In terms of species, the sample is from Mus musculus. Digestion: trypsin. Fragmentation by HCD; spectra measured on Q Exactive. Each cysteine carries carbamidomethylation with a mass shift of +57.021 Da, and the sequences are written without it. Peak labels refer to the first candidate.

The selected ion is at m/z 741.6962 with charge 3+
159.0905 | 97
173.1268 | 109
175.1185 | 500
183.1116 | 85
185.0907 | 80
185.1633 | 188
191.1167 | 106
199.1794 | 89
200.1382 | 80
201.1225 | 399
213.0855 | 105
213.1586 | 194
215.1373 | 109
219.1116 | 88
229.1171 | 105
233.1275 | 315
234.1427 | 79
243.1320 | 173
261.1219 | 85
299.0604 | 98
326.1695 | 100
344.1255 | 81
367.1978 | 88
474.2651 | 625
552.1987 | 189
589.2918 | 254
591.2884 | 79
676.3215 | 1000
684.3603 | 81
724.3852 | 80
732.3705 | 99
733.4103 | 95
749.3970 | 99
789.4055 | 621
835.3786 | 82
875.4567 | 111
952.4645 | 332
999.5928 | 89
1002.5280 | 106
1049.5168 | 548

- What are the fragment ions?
  y1+ at 175.1185, y4+ at 474.2651, y5+ at 589.2918, y6+ at 676.3215, y7+ at 789.4055, y8+ at 952.4645, y9+ at 1049.5168, b2+ at 219.1116, b7+ at 749.3970, b7-NH3+ at 732.3705, a2+ at 191.1167, internal-LS-CO at 173.1268, internal-LS-H2O at 183.1116, internal-DP-CO at 185.0907, internal-VL-CO at 185.1633, internal-LS at 201.1225, internal-DP at 213.0855, internal-VL at 213.1586, internal-IE-CO at 215.1373, internal-PY-CO at 233.1275, internal-IE at 243.1320, internal-PY at 261.1219

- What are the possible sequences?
  AFGFNVLFYDPYLSDGIER - secure

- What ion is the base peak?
  mz=676.3215; ion=y6+; description=the last 6 residues (SDGIER), charge 1+